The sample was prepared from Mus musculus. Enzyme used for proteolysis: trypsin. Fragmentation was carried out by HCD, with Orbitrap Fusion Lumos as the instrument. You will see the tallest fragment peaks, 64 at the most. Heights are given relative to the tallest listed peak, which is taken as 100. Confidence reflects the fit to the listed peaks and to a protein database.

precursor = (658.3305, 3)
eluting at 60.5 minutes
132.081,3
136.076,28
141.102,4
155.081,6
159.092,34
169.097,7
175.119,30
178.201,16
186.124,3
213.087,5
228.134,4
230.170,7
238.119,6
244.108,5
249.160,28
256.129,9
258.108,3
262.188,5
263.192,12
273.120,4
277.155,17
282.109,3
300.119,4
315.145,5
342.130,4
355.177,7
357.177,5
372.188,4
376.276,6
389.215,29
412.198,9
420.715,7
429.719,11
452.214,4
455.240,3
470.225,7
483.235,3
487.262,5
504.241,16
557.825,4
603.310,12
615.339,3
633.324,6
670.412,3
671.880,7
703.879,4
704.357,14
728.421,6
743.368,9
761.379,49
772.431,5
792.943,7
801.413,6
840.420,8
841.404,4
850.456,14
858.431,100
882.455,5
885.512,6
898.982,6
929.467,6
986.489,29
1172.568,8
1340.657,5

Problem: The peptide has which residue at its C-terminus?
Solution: That is arginine (R).

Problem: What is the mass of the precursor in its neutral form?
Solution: Result 1971.970 Da; calc: (m/z − 1.00728) × 3.

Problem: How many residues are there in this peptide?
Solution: Peptide length = 19 residues.

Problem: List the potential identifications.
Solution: YLVGAEPAWGAPGTVDVDR (99%)

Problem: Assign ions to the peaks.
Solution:
imm. Y	136.076
int(PA-CO)	141.102
int(PG)	155.081
imm. W	159.092
int(PA)	169.097
y1	175.119
int(VGA)	228.134
int(PGT-H2O)	238.119
y4-NH3^2	244.108
a2	249.160
int(PGT)	256.129
int(GAE)	258.108
y2-NH3	273.120
b2	277.155
int(AWG)	315.145
int(PAW)	355.177
int(VGAE)	357.177
y3-NH3	372.188
y3	389.215
int(PAWG)	412.198
y8-H2O^2	420.715
y8^2	429.719
int(PGTVD)	470.225
int(PAWGA)	483.235
y4	504.241
y5	603.310
b6	633.324
y6	704.357
y7-H2O	743.368
y7	761.379
b8	801.413
y8-H2O	840.420
y8-NH3	841.404
y8	858.431
y9	929.467
y10	986.489
y11	1172.568
y13	1340.657

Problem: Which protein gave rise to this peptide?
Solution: Mitochondrial-processing peptidase subunit alpha (Pmpca, Q9DC61), residues 269 to 287.

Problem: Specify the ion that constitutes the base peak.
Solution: What appears at m/z 858.431 is y8, namely the last 8 residues (PGTVDVDR), charge 1+.

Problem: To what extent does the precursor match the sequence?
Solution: Theory gives m/z 658.3303; the error is then +0.3 ppm.

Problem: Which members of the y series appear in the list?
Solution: y1, y3, y4, y5, y6, y7, y8, y9, y10, y11 and y13.